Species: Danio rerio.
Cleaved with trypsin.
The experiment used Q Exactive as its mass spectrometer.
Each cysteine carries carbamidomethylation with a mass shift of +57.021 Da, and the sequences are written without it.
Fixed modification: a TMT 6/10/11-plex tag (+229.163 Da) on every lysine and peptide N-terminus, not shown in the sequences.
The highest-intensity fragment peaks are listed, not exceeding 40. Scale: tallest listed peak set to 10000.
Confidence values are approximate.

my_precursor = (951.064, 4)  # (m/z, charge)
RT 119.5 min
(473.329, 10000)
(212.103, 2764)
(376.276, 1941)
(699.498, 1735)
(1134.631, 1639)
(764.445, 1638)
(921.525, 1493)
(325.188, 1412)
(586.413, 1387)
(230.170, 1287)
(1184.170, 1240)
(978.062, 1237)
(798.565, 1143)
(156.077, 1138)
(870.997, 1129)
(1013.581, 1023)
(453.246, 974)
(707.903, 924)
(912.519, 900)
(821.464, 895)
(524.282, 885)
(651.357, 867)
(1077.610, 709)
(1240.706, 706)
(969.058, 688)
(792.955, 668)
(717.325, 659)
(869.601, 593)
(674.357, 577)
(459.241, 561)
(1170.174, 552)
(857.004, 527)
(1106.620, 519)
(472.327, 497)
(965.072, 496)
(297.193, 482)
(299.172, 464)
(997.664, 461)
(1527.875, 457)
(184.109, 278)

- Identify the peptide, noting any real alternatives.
  NDEELNKLLGGVTIAQGGVLPNIQAVLLPK
Posterior probability: 0.99

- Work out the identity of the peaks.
  internal-PN-CO at 184.109, internal-PN at 212.103, whole tag at 230.170, internal-QAV at 299.172, internal-LPN at 325.188, y1 at 376.276, internal-PNIQ at 453.246, b2 at 459.241, y2 at 473.329, internal-PNIQA at 524.282, y3 at 586.413, b7++ at 651.357, y4 at 699.498, b8++ at 707.903, b4 at 717.325, b9++ at 764.445, b10++ at 792.955, y5 at 798.565, b11++ at 821.464, y6 at 869.601, b12++ at 870.997, b13-H2O++ at 912.519, b13++ at 921.525, b14-H2O++ at 969.058, b14++ at 978.062, y7 at 997.664, b15++ at 1013.581, b16++ at 1077.610, b18++ at 1134.631, b19++ at 1184.170, b20++ at 1240.706, b9 at 1527.875

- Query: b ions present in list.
  b2, b4, b7, b8, b9, b10, b11, b12, b13, b14, b15, b16, b18, b19 and b20.

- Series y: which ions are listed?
  y1, y2, y3, y4, y5, y6 and y7.